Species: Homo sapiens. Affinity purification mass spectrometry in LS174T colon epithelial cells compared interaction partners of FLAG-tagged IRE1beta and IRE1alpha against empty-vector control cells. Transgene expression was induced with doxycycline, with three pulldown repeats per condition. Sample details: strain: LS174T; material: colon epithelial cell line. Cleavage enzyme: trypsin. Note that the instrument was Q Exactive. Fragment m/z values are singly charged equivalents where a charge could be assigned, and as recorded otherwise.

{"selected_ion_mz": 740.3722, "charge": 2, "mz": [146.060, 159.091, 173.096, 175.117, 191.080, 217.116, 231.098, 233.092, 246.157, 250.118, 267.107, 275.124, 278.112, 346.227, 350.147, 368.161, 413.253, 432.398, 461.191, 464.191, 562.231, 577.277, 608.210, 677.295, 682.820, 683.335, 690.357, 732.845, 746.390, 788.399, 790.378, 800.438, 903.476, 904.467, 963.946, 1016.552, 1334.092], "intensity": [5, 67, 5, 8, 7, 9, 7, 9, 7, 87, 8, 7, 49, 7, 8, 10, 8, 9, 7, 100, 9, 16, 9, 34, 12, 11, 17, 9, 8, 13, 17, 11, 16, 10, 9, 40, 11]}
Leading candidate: NYWLLIGHHETP
Estimated probability: 0.99
Chemical formula: C70H98N18O18 | Mass error: -0.5 ppm | Explained intensity: 73% | Source protein: Serine/threonine-protein kinase/endoribonuclease IRE1 (ERN1, O75460) | Residues: 357-368
Fragment annotation: 159.091 -> immonium W, 217.116 -> y2, 231.098 -> internal ET, 250.118 -> a2, 267.107 -> internal HE, 275.124 -> internal HH, 278.112 -> b2, 350.147 -> internal YW, 413.253 -> internal WLL, 464.191 -> b3, 577.277 -> b4, 677.295 -> y6, 690.357 -> b5, 790.378 -> y7, 903.476 -> y8, 1016.552 -> y9